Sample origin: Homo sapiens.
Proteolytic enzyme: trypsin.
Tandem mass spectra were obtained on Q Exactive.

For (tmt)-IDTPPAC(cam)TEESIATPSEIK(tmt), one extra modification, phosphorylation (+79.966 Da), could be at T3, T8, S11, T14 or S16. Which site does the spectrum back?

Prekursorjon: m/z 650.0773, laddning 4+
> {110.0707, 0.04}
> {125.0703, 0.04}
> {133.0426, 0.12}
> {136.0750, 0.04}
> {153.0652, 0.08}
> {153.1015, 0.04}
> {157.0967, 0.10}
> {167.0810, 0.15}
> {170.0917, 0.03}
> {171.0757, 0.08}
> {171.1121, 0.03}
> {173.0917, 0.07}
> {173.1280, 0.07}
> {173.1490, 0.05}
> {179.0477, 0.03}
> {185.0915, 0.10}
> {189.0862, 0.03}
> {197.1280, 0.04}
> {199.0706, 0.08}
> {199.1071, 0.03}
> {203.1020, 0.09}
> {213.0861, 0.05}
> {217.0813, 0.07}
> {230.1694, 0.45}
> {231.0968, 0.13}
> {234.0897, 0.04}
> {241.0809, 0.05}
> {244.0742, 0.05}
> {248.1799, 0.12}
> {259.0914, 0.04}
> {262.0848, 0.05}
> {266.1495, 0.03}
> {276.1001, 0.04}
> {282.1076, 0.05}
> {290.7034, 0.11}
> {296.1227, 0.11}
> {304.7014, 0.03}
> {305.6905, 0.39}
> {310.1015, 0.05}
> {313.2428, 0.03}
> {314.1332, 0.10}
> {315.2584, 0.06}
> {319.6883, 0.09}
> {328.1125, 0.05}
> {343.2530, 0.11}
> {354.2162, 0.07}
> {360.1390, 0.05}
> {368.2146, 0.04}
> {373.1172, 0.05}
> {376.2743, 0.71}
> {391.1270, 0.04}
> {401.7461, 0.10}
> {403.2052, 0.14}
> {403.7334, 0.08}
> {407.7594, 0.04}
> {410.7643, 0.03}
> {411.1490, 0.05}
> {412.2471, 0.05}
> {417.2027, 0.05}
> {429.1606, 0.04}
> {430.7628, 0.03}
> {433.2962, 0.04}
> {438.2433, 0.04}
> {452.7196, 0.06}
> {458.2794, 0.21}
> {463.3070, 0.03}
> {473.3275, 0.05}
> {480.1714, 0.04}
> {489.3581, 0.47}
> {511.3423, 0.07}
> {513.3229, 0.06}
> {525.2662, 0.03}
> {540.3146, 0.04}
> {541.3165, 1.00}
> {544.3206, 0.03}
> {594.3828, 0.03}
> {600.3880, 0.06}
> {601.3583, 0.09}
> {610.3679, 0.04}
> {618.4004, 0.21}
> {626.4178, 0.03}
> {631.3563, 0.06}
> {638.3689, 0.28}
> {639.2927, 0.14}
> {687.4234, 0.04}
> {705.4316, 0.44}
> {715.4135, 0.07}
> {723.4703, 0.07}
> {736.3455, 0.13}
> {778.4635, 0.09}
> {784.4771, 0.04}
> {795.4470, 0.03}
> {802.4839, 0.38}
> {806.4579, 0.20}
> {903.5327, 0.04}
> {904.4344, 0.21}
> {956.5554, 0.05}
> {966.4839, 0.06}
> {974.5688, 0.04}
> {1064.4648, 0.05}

The modified site is T3, giving (tmt)-IDT(ph)PPAC(cam)TEESIATPSEIK(tmt). On the basis of b3 at 639.2927, b4 at 736.3455 and b6 at 904.4344, the site that fits is T3, not T8. The ion evidence from b3 at 639.2927, b4 at 736.3455 and b6 at 904.4344 matches a modified T3 and not a modification on S11. Localization to T3 is in line with b3 at 639.2927, b4 at 736.3455 and b6 at 904.4344; localization to T14 is not.

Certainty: 0.99
Assigned peaks: y1 = 376.27 | y2 = 489.36 | y3 = 618.40 | y4 = 705.43 | y5 = 802.48 | y5++ = 401.75 | y6 = 903.53 | y7 = 974.57 | b1 = 343.25 | b2 = 458.28 | b3 = 639.29 | b4 = 736.35 | b6 = 904.43 | b7 = 1064.46 | y3-H2O = 600.39 | y4-H2O = 687.42 | y5-H2O = 784.48 | y7-H2O = 956.56 | b3-H3PO4 = 541.32 | b4-H3PO4 = 638.37 | b6-H3PO4 = 806.46 | b7-H3PO4 = 966.48 | a1 = 315.26 | int PS-CO = 157.10 | int PS-H2O = 167.08 | int TP-CO = 171.11 | int AT = 173.09 | int PS = 185.09 | int ES-CO = 189.09 | int ES-H2O = 199.07 | int TP = 199.11 | int TE-CO = 203.10 | int TE-H2O = 213.09 | int ES = 217.08 | int TE = 231.10 | int C(cam)T-CO = 234.09 | int EE-H2O = 241.08 | int C(cam)T-H2O = 244.07 | int EE = 259.09 | int C(cam)T = 262.08 | int PPA = 266.15 | int PSE-H2O = 296.12 | int PSE = 314.13 | int TEE = 360.14 | int C(cam)TE-H2O = 373.12 | int C(cam)TE = 391.13 | C(cam) immonium = 133.04 | intact tag = 230.17